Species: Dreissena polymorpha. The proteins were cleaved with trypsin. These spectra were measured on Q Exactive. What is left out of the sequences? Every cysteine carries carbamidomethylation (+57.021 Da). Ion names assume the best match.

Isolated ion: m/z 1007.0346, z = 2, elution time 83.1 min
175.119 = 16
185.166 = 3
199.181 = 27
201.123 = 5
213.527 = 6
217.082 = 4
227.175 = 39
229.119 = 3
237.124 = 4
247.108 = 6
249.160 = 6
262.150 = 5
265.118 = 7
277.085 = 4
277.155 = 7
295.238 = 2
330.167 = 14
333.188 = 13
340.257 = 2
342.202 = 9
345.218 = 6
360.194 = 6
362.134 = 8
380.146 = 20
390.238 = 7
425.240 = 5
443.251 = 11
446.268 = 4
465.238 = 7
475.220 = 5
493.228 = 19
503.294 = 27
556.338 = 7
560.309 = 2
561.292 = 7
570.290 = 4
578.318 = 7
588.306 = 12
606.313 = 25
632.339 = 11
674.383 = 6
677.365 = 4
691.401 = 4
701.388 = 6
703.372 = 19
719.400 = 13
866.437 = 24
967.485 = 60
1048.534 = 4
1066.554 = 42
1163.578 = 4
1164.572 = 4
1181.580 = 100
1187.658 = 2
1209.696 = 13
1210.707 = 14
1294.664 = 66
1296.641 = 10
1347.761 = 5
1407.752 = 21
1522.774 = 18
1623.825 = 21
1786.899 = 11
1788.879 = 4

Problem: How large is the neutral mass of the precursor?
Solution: Multiplying (m/z − 1.00728) by 2 gives a neutral mass of 2012.055 Da.

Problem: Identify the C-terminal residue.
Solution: That is arginine (R).

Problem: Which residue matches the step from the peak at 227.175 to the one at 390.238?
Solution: The spacing comes out at 163.063. That corresponds to tyrosine (Y), residue mass 163.063.

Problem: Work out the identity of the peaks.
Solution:
175.119  y1
262.150  y2
333.188  y3
446.268  y4
503.294  y5
632.339  y6
703.372  y7
866.437  y8
967.485  y9
1066.554  y10
1181.580  y11
1294.664  y12
1407.752  y13
1522.774  y14
1623.825  y15
1786.899  y16
227.175  b2
390.238  b3
606.313  b5
719.400  b6
1048.534  y10-H2O
1163.578  y11-H2O
588.306  b5-H2O
701.388  b6-H2O
199.181  a2
578.318  a5
691.401  a6
201.123  internal-VT
217.082  internal-TD
229.119  internal-DL
237.124  internal-YT-CO
247.108  internal-YT-H2O
249.160  internal-LY-CO
265.118  internal-YT
277.155  internal-LY
330.167  internal-TDL
342.202  internal-DLI
362.134  internal-YTD-H2O
380.146  internal-YTD
443.251  internal-TDLI
493.228  internal-LYTD
1164.572  y11-H2O 13C

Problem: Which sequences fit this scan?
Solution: ILYTDLIDVTYAEGIASR, probability 0.99

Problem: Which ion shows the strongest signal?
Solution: The peak at m/z 1181.580 comes from y11, that is, the last 11 residues (DVTYAEGIASR), charge 1+.

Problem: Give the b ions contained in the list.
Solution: b2, b3, b5 and b6.

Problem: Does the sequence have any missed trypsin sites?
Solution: None were missed.